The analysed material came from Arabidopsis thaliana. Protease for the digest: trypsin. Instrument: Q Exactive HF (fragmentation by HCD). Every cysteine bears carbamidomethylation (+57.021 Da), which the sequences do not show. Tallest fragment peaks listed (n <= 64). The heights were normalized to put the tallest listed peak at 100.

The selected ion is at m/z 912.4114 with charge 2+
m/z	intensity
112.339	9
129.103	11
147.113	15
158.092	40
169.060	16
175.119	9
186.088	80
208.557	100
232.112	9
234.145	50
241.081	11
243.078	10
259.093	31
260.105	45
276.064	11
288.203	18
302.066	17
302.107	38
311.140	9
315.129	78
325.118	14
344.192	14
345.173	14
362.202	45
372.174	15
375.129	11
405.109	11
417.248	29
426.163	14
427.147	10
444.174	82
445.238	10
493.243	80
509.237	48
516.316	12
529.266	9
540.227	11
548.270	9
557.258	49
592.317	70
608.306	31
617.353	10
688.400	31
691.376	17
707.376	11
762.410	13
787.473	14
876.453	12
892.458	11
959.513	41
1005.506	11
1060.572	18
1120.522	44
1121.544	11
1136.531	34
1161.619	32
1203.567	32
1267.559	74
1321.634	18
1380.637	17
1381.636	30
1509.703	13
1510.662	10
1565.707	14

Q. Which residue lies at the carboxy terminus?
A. Lysine, i.e. K.

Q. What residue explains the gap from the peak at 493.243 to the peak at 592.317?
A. The gap comes to 99.074. The residue that fits is valine (V), residue mass 99.068.

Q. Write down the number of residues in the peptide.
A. Number of residues: 16.

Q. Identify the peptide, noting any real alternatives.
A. NAEELM(ox)DENAVVMQSK, almost certain

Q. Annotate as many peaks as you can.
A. y1+ (147.113), y2+ (234.145), y3+ (362.202), y4+ (493.243), y5+ (592.317), y6+ (691.376), y7+ (762.410), y8+ (876.453), y9+ (1005.506), y10+ (1120.522), y11+ (1267.559), y12+ (1380.637), y13+ (1509.703), b2+ (186.088), b3+ (315.129), b4+ (444.174), b5+ (557.258), y1-H2O+ (129.103), y3-H2O+ (344.192), y3-NH3+ (345.173), y11-CH4SO+ (1203.567), b2-NH3+ (169.060), b4-H2O+ (426.163), b4-NH3+ (427.147), b5-NH3+ (540.227), a2+ (158.092), internal EE-H2O (241.081), internal EE (259.093), internal EEL (372.174)
Apparently also in the isolation window: VCDECTTGDVATVELR, 2+, precursor 912.91. Ions: y1+ (175.119), b2+ (260.105), y2+ (288.203), b3+ (375.129), y3+ (417.248), y4+ (516.316), y6+ (688.400), y9+ (959.513), y12+ (1321.634), y14+ (1565.707)